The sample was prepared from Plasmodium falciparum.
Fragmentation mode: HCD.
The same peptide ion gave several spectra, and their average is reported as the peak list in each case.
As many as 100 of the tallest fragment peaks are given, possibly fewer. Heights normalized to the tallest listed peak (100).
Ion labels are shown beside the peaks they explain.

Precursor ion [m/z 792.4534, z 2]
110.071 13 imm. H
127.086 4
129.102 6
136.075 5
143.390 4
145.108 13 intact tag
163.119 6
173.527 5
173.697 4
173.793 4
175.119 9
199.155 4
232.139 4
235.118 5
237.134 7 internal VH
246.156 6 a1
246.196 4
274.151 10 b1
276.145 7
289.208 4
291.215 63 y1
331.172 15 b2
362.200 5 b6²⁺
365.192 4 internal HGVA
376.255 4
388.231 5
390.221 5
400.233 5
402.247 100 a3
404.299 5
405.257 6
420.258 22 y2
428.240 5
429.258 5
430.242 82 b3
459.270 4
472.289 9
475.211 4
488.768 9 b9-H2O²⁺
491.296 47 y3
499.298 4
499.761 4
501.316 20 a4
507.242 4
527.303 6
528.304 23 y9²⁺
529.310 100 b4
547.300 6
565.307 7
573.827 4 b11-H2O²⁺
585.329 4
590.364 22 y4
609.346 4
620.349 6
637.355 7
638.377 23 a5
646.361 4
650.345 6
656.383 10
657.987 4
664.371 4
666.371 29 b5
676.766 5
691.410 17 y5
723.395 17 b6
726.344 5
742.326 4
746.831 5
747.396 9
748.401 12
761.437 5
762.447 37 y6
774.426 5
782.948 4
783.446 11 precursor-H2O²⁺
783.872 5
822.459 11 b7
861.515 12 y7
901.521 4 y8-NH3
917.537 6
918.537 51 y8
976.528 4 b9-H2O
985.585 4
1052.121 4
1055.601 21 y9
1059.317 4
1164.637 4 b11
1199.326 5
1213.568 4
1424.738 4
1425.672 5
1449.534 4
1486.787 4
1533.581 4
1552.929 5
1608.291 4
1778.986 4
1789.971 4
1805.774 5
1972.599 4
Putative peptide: [iTRAQ4plex]-EGVVHGVATVAEK[iTRAQ4plex] (99%)
Modifications: an iTRAQ 4-plex tag on the N-terminus and an iTRAQ 4-plex tag on K13; Calculated mass: 1582.8922 Da; Intensity explained: 70%; Residues whose order the peaks leave open: none